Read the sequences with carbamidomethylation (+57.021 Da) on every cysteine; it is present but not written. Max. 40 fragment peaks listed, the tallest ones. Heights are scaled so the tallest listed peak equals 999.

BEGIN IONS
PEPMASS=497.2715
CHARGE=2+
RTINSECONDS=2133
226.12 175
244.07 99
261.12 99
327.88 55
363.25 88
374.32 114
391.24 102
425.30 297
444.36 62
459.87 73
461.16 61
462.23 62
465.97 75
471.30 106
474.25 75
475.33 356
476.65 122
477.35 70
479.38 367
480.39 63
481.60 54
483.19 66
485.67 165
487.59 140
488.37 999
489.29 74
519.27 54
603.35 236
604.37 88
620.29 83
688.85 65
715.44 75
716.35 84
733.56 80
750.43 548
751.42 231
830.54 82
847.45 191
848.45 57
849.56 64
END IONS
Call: GSVFQTINK (99%)
Chemical formula: C44H72N12O14
Precursor mass error: -0.7 ppm
Explained intensity: 68%
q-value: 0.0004
Ion assignments: 226.12 = b3-H2O; 244.07 = b3; 261.12 = y2; 363.25 = a4; 374.32 = y3; 391.24 = b4; 425.30 = y7++; 475.33 = y4; 488.37 = precursor-H2O++; 519.27 = b5; 603.35 = y5; 604.37 = y5 13C; 620.29 = b6; 715.44 = b7-H2O; 716.35 = b7-NH3; 750.43 = y6; 751.42 = y6 13C; 847.45 = b8; 848.45 = b8 13C; 849.56 = y7

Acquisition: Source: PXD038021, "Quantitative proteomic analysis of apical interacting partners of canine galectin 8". Source organism: Canis lupus familiaris. The sample: treatment: GST-galectin 8 pull-down; extract: apical biotinylation and two-step affinity purification. Protein cleavage by trypsin. Instrument: LTQ Orbitrap Elite (fragmentation by CID). The fragment scans are low resolution (about ±0.5 m/z).